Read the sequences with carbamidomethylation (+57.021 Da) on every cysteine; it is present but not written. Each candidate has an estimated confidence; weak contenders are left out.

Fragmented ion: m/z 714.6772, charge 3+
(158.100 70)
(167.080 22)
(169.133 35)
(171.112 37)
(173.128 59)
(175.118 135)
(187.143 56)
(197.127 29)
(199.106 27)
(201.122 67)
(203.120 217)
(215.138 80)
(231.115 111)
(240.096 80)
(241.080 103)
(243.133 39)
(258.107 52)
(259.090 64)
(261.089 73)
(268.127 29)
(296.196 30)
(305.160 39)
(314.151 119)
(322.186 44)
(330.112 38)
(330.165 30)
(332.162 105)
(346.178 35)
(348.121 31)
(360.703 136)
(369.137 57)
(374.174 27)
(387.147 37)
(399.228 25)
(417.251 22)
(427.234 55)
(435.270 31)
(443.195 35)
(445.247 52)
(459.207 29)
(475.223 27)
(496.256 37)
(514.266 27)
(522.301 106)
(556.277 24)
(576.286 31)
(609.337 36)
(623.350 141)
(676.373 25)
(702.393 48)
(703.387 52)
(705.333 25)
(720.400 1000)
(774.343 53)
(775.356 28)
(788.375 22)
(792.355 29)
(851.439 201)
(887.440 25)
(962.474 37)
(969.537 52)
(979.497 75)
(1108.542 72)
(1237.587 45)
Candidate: MVTLMESIEEQMPTSLFR
Certainty: 99%
Modifications: none
Matched intensity: 89%
Cleavages seen: 16 of 17
Source protein: Cell division protein ZapA (NITMOv2_4172, A0A0K2GIV8)
Taxon: Nitrospira moscoviensis
Marked peaks: 720.400 (y_6); 203.120 (a_2); 851.439 (y_7); 623.350 (y_5); 360.703 (y_6^2); 175.118 (y_1); 314.151 (b_3-H2O); 231.115 (b_2); 522.301 (y_4); 332.162 (b_3); 241.080 (EE-H2O internal); 215.138 (TL internal); 240.096 (EQ-H2O internal); 979.497 (y_8); 261.089 (ME internal); 1108.542 (y_9); 201.122 (VT internal); 259.090 (EE internal); 173.128 (VT-CO internal); 369.137 (EEQ-H2O internal); 187.143 (TL-CO internal); 427.234 (b_4-H2O); 774.343 (b_7-H2O); 445.247 (b_4); 258.107 (EQ internal); 702.393 (y_6-H2O); 1237.587 (y_10); 322.186 (y_2); 305.160 (y_2-NH3); 243.133 (IE internal); 330.112 (MES-H2O internal); 387.147 (EEQ internal); 171.112 (PT-CO internal); 962.474 (y_8-NH3); 346.178 (TLM internal); 348.121 (MES internal); 435.270 (y_3); 576.286 (b_5); 330.165 (ESI internal); 197.127 (TL-H2O internal); 459.207 (ESIE internal); 792.355 (b_7); 775.356 (y_13-NH3^2); 374.174 (LME internal); 475.223 (TLME internal); 199.106 (PT internal); 705.333 (b_6); 887.440 (b_8-H2O); 417.251 (a_4)

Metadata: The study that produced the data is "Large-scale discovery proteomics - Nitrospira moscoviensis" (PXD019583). The sample was prepared from Nitrospira moscoviensis. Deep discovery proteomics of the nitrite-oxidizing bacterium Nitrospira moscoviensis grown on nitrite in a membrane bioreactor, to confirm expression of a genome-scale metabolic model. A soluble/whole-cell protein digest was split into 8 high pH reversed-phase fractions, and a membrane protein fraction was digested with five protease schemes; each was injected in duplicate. The sample: run type: fraction series; strain: M-1; genome: NZ_CP011801.1; material: cells; medium: NOB mineral salts medium with nitrite; setting: membrane bioreactor, steady state; extract: soluble protein fraction, high pH reversed-phase fractionated; fraction: high pH fraction 6. The enzyme used for digestion was trypsin. The peptides were measured on Q Exactive.